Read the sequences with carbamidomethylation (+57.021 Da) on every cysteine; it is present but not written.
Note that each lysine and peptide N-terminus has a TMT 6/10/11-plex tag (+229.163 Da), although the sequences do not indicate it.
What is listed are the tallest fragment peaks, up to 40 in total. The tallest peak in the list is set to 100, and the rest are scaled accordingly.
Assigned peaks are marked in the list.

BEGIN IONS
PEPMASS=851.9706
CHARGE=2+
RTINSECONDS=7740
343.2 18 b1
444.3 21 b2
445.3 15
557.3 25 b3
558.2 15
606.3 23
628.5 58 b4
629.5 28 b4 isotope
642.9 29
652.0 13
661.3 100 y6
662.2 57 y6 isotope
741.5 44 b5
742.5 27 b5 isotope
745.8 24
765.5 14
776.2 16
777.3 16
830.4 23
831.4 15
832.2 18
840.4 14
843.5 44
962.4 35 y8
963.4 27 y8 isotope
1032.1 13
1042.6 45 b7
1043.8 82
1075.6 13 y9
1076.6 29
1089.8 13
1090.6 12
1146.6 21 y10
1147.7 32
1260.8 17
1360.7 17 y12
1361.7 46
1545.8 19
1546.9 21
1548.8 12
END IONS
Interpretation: LTLAIWDTAGQER [99%]
PTMs: only the fixed ones
Elemental formula: C73[13C]4H124N19[15N]O23
Calculated monoisotopic mass: 1701.9253 Da
Error: +0.8 ppm
Matched intensity: 48%
Backbone bonds with an ion: 6 of 12
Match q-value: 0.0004
Species: Paratrimastix pyriformis
Measured neutral mass: 1701.927 Da

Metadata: The biological source of the sample is Paratrimastix pyriformis. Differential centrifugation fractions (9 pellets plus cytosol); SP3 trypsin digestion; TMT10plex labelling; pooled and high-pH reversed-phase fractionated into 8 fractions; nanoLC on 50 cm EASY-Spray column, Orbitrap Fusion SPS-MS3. The sample: material: cells; tmt channels: differential centrifugation subcellular fractions (LOPIT). The proteins had been digested by trypsin. The instrument was Orbitrap Fusion, and the fragmentation method was CID. The fragment scans are low resolution (about ±0.5 m/z).